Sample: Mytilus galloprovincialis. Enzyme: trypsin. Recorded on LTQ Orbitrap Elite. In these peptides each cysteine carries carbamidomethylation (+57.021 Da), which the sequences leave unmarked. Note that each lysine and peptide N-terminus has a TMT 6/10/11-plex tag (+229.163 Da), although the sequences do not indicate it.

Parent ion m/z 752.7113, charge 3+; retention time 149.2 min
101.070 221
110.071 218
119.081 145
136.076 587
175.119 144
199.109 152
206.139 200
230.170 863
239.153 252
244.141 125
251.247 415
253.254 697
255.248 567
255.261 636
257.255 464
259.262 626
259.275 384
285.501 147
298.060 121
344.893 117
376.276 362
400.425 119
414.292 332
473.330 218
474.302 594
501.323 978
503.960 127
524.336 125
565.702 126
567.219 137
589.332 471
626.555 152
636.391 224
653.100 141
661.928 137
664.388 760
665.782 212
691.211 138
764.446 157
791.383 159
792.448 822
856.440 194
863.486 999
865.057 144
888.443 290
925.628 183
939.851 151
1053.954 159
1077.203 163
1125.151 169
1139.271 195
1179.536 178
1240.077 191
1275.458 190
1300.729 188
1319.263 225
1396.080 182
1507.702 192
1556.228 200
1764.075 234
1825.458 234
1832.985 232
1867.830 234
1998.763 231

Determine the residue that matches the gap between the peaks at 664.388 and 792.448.
Taking the difference yields 128.060, in agreement with glutamine (Q), residue mass 128.059.

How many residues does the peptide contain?
18 residues.

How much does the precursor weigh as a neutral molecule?
First m/z − 1.00728, then × 3: 2255.112 Da.

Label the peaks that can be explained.
y1 +R at 175.119 | y4 +VLS at 474.302 | y5 +N(deam) at 589.332 | y7 +SD at 791.383 | y8 +P at 888.443 | b2 +IA at 414.292 | b3 +S at 501.323 | b4 +Y at 664.388 | b5 +Q at 792.448 | b6 +A at 863.486 | y2-H2O at 244.141 | a3 at 473.330 | a4 at 636.391 | a5 at 764.446 | Imm-Q at 101.070 | Imm-Y at 136.076 | whole tag at 230.170

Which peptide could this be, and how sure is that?
IASYQALMTCPSDN(deam)VLSR
ID confidence: 99%
Runners-up: -